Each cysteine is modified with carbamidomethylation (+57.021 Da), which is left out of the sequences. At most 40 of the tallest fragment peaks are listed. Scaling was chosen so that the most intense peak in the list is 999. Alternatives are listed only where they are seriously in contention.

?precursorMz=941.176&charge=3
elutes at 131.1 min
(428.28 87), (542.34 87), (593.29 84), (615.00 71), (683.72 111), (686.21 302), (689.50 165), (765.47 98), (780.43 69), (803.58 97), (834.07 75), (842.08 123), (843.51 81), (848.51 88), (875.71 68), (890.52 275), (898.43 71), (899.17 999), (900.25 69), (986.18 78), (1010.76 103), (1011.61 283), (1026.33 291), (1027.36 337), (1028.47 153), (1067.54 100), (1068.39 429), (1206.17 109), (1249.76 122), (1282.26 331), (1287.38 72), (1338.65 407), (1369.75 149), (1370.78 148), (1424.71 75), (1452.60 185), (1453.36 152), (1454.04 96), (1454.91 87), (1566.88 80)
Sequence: AVLKGLANDGGLFIPSEIPQLPSGWIE (60%)
Measured neutral mass: 2820.506 Da
Labelled peaks: y12-NH3 at 1338.65; y9 at 1026.33; y13 at 1452.60; b14 at 1369.75; b14 M+1 at 1370.78; b17 2+ at 842.08; b20 2+ at 1010.76; b21 2+ at 1067.54; b18 2+ at 898.43

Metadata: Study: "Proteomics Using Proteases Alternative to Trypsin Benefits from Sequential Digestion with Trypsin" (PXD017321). Sampled organism(s): Schizosaccharomyces pombe OY26. Conditions of this sample: strain: oy26; material: whole cell lysate; extract: in-gel digest with GluC. Proteins were digested with Glu-C. Instrument: LTQ Orbitrap Elite, CID. Low-resolution MS/MS; allow 0.5 m/z on fragment masses.